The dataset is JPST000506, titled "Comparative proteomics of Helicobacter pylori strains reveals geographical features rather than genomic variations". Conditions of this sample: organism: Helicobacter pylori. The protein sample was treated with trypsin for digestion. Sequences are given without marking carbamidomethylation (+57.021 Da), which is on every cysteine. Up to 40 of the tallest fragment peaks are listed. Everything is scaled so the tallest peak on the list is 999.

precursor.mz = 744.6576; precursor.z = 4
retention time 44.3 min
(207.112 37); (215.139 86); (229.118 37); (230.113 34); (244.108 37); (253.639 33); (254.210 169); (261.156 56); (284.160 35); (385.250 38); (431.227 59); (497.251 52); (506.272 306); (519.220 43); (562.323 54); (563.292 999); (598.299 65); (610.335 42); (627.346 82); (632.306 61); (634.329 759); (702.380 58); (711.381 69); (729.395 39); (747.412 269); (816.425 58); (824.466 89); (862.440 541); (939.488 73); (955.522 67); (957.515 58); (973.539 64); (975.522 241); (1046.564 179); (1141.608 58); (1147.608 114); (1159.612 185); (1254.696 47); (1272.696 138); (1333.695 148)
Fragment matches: 506.272: y4, 253.639: y4++, 563.292: y5, 634.329: y6, 747.412: y7, 862.440: y8, 975.522: y9, 1046.564: y10, 1147.608: y11, 1333.695: y12, 215.139: b2, 562.323: b5, 973.539: b10, 1159.612: b11, 1272.696: b12, 957.515: y9-H2O, 284.160: b3-H2O, 431.227: b4-H2O, 702.380: b7-H2O, 955.522: b10-H2O, 1141.608: b11-H2O, 1254.696: b12-H2O, 229.118: internal ID, 244.108: internal GW
Best candidate: TLSFLTGPVGWIITGVWTAIDIAGPAYR, probability 99%
Molecular formula: C142H215N33O37
Calculated monoisotopic mass: 2974.5957 Da
Error: +1.9 ppm
Share of listed intensity explained: 82%
Bonds covered: 14 of 27
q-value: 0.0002
Organism: Helicobacter pylori
Observed mass: 2974.601 Da
Residues the ladder does not order: T1-L2, S3-L5, T6-G10, I13-V16, P25-R28